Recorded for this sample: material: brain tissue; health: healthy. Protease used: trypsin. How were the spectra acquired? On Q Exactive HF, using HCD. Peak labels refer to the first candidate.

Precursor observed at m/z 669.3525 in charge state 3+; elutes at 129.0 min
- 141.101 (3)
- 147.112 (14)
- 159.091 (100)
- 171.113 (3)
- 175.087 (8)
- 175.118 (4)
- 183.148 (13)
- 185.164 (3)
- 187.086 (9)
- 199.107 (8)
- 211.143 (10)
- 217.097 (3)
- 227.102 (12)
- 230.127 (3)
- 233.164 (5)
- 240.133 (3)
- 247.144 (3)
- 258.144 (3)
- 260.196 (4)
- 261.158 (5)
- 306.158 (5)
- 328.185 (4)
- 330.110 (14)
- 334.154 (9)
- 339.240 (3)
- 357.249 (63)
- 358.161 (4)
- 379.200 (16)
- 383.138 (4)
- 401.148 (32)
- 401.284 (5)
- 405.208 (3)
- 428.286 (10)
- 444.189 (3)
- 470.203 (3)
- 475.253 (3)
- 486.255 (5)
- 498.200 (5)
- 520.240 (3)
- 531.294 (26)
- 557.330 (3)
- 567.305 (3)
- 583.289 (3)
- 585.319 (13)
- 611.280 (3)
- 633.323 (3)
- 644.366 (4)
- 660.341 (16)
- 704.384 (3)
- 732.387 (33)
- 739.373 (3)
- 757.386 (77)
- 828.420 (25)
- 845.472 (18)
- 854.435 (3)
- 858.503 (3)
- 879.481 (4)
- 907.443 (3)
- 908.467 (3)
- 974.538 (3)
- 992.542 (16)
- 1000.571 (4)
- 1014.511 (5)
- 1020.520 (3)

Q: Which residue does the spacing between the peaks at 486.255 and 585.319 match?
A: The spacing comes out at 99.064. That corresponds to valine (V), residue mass 99.068.

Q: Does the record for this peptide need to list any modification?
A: None.

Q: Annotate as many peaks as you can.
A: 147.112: y(1), 159.091: W immonium, 183.148: int PL-28, 187.086: b(3)(2+), 199.107: int PE-28, 211.143: int PL, 227.102: int PE, 233.164: int FI-28, 240.133: b(2)-18, 247.144: int VF, 258.144: b(2), 260.196: y(2), 261.158: int FI, 306.158: int FW-28, 328.185: int DLV, 330.110: int PEC, 334.154: int FW, 339.240: y(3)-18, 357.249: y(3), 358.161: int EDL, 379.200: y(7)(2+), 401.148: int APEC, 428.286: y(4), 475.253: int DLVF, 486.255: b(4), 498.200: int PECAP, 531.294: y(5), 557.330: a(5), 567.305: b(5)-18, 585.319: b(5), 611.280: int PECAPL, 660.341: y(6), 732.387: b(6), 739.373: y(7)-18, 757.386: y(7), 828.420: y(8), 845.472: b(7), 974.538: b(8)-18, 992.542: b(8), 1014.511: y(9)

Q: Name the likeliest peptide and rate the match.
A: {"KEDLVFIFWAPECAPLK": "firm"}

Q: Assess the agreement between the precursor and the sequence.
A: Taking 669.3534 as the calculated m/z, the error equals -1.3 ppm.